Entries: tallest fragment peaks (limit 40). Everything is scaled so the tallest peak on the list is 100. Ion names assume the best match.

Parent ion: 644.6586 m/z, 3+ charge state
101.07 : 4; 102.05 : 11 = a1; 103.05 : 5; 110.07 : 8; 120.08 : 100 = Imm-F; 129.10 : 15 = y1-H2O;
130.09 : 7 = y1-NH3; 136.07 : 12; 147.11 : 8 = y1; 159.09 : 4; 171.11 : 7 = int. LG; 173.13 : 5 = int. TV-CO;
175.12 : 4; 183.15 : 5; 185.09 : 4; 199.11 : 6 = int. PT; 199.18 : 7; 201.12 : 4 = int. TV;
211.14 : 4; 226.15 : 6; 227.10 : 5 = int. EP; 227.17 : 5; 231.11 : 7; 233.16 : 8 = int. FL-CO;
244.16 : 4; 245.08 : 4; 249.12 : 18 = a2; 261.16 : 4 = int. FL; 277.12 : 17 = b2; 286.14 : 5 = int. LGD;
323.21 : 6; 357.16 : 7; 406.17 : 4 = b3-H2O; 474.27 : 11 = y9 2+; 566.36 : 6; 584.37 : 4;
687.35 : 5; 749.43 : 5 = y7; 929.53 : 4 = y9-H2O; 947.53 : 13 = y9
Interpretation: EFFLGDFEPTSTTTVIK [90%]
Modifications: none
Elemental formula: C90H134N18O29
Theoretical neutral mass: 1930.9564 Da
Intensity explained: 70%
Cleavages seen: 4 of 16
Taxon: Brugia malayi
Observed mass: 1930.954 Da

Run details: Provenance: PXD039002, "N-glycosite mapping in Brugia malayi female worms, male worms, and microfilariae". organism=Brugia malayi. Recorded for this sample: material: microfilariae; time: microfilariae; treatment: PNGase F deglycosylation in 18O water; extract: total tryptic peptides (no enrichment). Protein digestion was performed with trypsin. The measurements used Q Exactive as the mass spectrometer and HCD for fragmentation.